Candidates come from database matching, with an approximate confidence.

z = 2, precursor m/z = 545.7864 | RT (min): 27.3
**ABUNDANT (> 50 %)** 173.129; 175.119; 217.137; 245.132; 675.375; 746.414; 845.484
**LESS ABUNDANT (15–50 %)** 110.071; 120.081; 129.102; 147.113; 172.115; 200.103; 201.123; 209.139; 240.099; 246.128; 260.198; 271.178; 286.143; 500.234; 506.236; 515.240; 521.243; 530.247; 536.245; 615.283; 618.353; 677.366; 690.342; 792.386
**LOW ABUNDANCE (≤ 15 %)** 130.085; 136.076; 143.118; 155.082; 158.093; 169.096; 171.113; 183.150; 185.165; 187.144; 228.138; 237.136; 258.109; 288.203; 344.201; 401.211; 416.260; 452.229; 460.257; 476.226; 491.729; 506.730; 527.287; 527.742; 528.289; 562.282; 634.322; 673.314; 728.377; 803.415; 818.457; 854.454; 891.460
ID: GAAVDYLPER
Match confidence: 90%
Close rivals: nothing close
PTMs: none; Molecular formula: C48H75N13O16; Monoisotopic mass: 1089.5455 Da; Mass error: +11.7 ppm; Share of listed intensity explained: 14%; Cleavages seen: 5 of 9; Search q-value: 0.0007; Protein: Prolyl 4-hydroxylase subunit alpha-1 (P4HA1, Q1RMU3); Taxon: Bos taurus; Neutral mass: 1089.558 Da; Order not shown by the fragments: G1-A3, Y6-L7, P8-E9
Matched peaks:
Y immonium	136.076
y1-NH3	158.093
y1	175.119
b3	200.103
y3	401.211
y5	677.366
b7	690.342
y6	792.386
y7	891.460

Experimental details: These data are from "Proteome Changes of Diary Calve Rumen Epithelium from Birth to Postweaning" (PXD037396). Source species: Bos taurus. Experimental condition: strain: Holstein; material: rumen epithelium. enzyme=trypsin. The mass spectrometer used was Q Exactive HF, with HCD as the fragmentation method.